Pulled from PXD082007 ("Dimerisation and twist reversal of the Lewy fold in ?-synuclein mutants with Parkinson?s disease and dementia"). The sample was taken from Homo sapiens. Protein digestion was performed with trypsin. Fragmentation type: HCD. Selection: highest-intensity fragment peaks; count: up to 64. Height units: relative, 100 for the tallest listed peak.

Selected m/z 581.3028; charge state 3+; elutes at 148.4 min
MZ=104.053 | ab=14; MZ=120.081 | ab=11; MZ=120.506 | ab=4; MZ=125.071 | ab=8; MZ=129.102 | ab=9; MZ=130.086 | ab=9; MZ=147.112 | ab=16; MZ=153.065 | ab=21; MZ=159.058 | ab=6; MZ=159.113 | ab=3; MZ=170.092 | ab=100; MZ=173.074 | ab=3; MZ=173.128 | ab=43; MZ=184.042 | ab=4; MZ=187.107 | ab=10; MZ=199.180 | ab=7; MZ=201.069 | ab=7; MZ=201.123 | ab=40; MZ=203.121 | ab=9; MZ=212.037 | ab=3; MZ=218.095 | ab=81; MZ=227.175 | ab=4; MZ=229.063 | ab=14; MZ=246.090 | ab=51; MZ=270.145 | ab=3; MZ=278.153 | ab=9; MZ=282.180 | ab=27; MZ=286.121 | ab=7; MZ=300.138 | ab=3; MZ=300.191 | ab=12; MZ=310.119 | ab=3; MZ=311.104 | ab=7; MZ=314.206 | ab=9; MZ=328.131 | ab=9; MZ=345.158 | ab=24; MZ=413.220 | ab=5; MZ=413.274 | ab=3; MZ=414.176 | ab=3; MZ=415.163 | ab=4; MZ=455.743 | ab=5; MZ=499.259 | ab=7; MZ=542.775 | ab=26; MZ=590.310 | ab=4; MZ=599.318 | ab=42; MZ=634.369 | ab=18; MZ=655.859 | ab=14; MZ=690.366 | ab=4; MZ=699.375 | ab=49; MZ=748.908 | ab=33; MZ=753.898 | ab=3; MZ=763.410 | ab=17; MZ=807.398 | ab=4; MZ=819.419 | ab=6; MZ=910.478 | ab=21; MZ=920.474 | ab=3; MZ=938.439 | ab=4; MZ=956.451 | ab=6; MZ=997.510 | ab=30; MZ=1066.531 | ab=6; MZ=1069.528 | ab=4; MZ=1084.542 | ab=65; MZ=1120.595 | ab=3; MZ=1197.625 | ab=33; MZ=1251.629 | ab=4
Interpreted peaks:
- 147.112: y1
- 278.153: y2
- 634.369: y5
- 763.410: y6
- 910.478: y7
- 455.743: y7²⁺
- 997.510: y8
- 499.259: y8²⁺
- 1084.542: y9
- 542.775: y9²⁺
- 1197.625: y10
- 599.318: y10²⁺
- 655.859: y11²⁺
- 699.375: y12²⁺
- 748.908: y13²⁺
- 246.090: b2
- 345.158: b3
- 129.102: y1-H2O
- 130.086: y1-NH3
- 1066.531: y9-H2O
- 590.310: y10-H2O²⁺
- 690.366: y12-H2O²⁺
- 229.063: b2-NH3
- 328.131: b3-NH3
- 414.176: b4-H2O
- 415.163: b4-NH3
- 218.095: a2
- 159.113: int VS-CO
- 173.128: int SI-CO
- 187.107: int VS
- 199.180: int IL-CO
- 201.123: int SI
- 227.175: int IL
- 282.180: int VSI-H2O
- 300.191: int VSI
- 314.206: int SIL
- 413.274: int VSIL
- 104.053: imm(M)
- 120.081: imm(F)
Best hit: NMVSILSSFESRLMK
ID confidence: very high, 99%
Theoretical neutral mass: 1740.8903 Da
Intensity explained: 77%
Taxon: Homo sapiens
Measured neutral mass: 1740.887 Da